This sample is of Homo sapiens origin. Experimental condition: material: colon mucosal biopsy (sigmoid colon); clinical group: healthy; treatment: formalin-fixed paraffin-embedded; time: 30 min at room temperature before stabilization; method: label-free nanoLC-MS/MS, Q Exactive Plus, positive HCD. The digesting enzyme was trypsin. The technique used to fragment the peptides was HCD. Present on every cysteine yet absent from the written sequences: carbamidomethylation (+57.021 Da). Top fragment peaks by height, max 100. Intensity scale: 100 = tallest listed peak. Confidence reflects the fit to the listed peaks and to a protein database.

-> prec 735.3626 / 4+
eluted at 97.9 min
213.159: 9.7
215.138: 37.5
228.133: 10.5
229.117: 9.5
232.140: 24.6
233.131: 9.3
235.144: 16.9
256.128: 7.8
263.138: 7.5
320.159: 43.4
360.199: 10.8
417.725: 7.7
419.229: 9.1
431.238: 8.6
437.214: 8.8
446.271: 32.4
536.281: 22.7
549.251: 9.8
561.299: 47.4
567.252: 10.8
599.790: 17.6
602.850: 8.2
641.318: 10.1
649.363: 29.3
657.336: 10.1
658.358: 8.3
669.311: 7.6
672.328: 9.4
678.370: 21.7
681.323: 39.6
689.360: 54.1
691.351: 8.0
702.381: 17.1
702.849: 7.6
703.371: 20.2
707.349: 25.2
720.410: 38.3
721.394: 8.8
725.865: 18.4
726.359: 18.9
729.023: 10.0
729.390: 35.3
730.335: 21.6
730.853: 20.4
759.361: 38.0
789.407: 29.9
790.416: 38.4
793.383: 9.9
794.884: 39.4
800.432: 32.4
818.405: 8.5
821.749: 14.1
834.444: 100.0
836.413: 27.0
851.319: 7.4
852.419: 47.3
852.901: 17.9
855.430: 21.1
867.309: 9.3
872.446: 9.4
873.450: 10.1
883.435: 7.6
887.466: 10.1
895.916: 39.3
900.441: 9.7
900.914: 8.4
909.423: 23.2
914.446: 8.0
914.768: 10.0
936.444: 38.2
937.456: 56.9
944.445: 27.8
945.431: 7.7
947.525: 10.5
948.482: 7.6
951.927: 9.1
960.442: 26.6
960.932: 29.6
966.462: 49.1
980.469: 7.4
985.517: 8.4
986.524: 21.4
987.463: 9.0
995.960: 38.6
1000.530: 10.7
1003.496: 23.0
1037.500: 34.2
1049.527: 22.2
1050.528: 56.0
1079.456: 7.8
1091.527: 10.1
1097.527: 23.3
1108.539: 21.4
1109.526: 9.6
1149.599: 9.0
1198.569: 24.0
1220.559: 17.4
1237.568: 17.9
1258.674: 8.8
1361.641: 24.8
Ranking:
1. GHELVLANIAESDAGVYTCHAANLAGQR via the M+1 peak	probable, 90%
PTMs: only the fixed ones; Molecular formula: C124H197N39O42S; Monoisotopic mass: 2936.4199 Da; Intensity explained: 37%; Bonds covered: 19 of 27; Neutral mass: 2937.421 Da (M+1 peak)
Matched peaks:
834.444: b(8)
320.159: int(GVY)
681.323: y(12)++
794.884: y(15)++
895.916: y(17)++
995.960: y(19)++
720.410: b(7)
759.361: y(14)++
729.390: y(7)
800.432: y(8)
649.363: b(6)
836.413: b(24)+++
960.442: y(18)++
1361.641: y(12)
1198.569: y(11)
1097.527: y(10)
536.281: b(5)
730.853: y(13)++
599.790: y(11)++
702.381: b(7)-H2O
360.199: y(3)
228.133: int(AGV)
947.525: b(9)
1109.526: y(21)++
672.328: y(12)-H2O++
951.927: y(18)-NH3++
437.214: b(4)
431.238: y(4)
658.358: y(6)
417.725: b(8)++